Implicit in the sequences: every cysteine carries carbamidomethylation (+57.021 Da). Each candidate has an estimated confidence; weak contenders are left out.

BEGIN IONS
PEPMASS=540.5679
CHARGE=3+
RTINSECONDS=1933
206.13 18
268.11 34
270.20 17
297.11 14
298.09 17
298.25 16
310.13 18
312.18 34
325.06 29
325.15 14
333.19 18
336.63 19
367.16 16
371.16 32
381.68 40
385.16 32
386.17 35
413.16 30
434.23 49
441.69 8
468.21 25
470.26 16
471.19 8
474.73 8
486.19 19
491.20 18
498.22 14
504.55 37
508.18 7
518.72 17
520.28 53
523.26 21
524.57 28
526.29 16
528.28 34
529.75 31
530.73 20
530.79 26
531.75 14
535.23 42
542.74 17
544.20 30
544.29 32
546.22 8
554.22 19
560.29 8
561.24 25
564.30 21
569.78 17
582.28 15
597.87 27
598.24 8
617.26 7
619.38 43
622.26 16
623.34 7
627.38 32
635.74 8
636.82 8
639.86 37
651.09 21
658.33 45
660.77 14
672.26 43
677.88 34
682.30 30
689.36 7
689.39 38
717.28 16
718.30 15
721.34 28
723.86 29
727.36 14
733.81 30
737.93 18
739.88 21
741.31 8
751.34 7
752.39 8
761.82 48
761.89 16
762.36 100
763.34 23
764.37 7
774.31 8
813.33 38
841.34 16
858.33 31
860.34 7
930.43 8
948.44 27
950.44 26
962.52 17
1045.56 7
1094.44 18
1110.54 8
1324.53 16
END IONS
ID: PGEEMQWYEHWK (confidence 99%)
Calculated monoisotopic mass: 1618.6875 Da
Mass error: -3.4 ppm
Share of listed intensity explained: 21%
Observed mass: 1618.682 Da
Fragment annotation: y2 (333.19), y5(2+) (381.68), b4 (413.16), y3 (470.26), y6(2+) (474.73), y7-H2O(2+) (529.75), b5 (544.20), y4-NH3 (582.28), b10-NH3(2+) (635.74), b6 (672.26), y11(2+) (761.82), y5 (762.36), b7 (858.33), y6-H2O (930.43), y6 (948.44)

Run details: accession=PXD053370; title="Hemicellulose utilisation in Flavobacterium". The sample was taken from Flavobacterium sp. F52. Cultures harvested at mid-late growth, lysed by boiling in LDS buffer, single SDS-PAGE gel band excised, reduced/alkylated, trypsin digested; nanoLC-ESI-MS/MS on Orbitrap Fusion, 60 min gradient, 25 cm column; MaxQuant LFQ. Sample conditions: strain: DSM2064 (UW101); material: whole cells; medium: minimal A medium with xyloglucan. For digestion, trypsin was used. The instrument was Orbitrap Fusion.